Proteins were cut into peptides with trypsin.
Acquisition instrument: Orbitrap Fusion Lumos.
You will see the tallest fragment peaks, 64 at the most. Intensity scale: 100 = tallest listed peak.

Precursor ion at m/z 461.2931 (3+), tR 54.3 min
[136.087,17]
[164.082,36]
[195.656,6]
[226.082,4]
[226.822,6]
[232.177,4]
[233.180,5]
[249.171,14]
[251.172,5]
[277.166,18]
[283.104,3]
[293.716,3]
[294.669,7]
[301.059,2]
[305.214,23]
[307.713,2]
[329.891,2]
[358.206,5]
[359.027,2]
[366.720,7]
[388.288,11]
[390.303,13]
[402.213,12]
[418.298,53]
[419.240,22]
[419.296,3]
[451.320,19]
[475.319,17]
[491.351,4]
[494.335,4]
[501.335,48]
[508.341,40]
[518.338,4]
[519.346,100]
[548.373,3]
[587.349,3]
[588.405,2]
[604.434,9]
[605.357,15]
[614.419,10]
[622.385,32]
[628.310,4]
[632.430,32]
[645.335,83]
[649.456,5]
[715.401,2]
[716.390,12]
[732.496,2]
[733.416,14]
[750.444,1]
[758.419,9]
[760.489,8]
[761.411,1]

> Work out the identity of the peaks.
{"y(1) +K[+304.2071]": 451.320, "y(2) +G": 508.341, "y(3) +N": 622.385, "y(4) +Q": 750.444, "b(1) +[+304.2071]-I": 418.298, "b(2) +T": 519.346, "b(3) +L": 632.430, "b(4) +Q": 760.489, "y(3)-NH3": 605.357, "y(4)-NH3": 733.416, "b(2)-H2O": 501.335, "b(3)-H2O": 614.419, "a(1)": 390.303, "a(2)": 491.351, "a(3)": 604.434, "a(4)": 732.496, "whole tag": 305.214}

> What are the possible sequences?
[+304.2071]-ITLQNGK[+304.2071], probability 99%

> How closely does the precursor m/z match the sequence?
The calculated m/z is 461.2935, so the error is -0.8 ppm.

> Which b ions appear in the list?
b1, b2, b3 and b4.

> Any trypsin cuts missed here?
The peptide contains none.